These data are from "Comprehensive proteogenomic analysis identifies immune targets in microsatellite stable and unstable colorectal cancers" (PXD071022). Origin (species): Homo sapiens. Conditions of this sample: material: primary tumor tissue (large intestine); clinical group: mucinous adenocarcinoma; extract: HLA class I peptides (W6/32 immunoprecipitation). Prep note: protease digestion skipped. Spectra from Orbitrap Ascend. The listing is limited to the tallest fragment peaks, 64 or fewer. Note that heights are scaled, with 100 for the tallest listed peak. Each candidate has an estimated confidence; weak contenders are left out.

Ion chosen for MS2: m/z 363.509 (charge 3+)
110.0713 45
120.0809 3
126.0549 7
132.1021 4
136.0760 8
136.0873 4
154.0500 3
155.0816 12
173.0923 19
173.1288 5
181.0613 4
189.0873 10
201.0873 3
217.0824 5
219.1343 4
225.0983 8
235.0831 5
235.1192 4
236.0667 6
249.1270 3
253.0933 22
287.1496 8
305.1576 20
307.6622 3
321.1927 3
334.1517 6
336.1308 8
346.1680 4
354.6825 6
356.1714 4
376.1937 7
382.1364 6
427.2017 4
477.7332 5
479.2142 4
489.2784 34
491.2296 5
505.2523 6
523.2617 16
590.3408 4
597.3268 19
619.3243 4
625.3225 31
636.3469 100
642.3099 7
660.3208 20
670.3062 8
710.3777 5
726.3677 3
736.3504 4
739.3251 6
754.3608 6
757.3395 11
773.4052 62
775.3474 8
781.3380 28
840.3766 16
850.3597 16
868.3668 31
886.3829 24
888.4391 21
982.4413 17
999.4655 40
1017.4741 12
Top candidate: AEDHFRNSI
Confidence in the match: very strong
Other candidates: -
Modified residues: none
Chemical formula: C46H69N15O16
Monoisotopic mass: 1087.5047 Da
Protein: Threonylcarbamoyladenosine tRNA methylthiotransferase (CDKAL1, Q5VV42)
Position in protein: 115-123
Species: Homo sapiens
Precursor neutral mass: 1087.505 Da
Stretches of unproven order: R6-N7
Annotated peaks:
mz,ion
110.0713,Imm-H
120.0809,Imm-F
132.1021,y1+
173.0923,a2+
201.0873,b2+
219.1343,y2+
225.0983,internal-DH-CO
253.0933,internal-DH
382.1364,internal-EDH
479.2142,b8++
489.2784,y4+
505.2523,internal-FRNS
619.3243,y5-NH3+
636.3469,y5+
773.4052,y6+
888.4391,y7+
999.4655,y8-H2O+
1017.4741,y8+